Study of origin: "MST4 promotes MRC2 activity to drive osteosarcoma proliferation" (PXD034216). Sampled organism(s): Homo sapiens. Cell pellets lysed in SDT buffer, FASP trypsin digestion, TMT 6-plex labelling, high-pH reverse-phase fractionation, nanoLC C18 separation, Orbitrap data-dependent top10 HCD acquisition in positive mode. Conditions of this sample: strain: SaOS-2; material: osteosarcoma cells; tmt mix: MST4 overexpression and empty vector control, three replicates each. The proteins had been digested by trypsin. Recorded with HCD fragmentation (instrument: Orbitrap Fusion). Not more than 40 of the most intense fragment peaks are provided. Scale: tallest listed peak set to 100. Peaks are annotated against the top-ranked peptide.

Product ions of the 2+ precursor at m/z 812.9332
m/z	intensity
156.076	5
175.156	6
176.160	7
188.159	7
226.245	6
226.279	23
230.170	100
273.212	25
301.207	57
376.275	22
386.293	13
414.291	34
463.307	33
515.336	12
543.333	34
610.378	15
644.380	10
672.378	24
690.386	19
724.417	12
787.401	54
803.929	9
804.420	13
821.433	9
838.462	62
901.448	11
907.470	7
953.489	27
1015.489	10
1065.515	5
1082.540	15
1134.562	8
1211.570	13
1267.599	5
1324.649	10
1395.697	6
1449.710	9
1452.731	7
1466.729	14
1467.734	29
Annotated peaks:
- tag ion, 230.170
- y5, 838.462
- b1, 301.207
- b5, 787.401
- b2, 414.291
- b3, 543.333
- y2, 463.307
- y6, 953.489
- a1, 273.212
- b4, 672.378
- y1, 376.275
- y7, 1082.540
- y3, 610.378
- a2, 386.293
- y8, 1211.570
- prec-17(2+), 804.420
- y4, 724.417
- a3, 515.336
- b6, 901.448
- b7, 1015.489
- y9, 1324.649
- a4, 644.380
- prec-18(2+), 803.929
- y5-17, 821.433
Putative peptide: [TMT6plex]-AIEEN[Deamidated]NNFSK[TMT6plex] (prob. 95%)
Modified residues: a TMT 6/10/11-plex tag on the N-terminus, deamidation on N5 and a TMT 6/10/11-plex tag on K10 | Monoisotopic mass: 1623.8510 Da | Precursor error: +0.5 ppm | Explained intensity: 79% | Cleavages seen: 9 of 9 | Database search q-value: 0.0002 | Measured neutral mass: 1623.852 Da | Order not shown by the fragments: none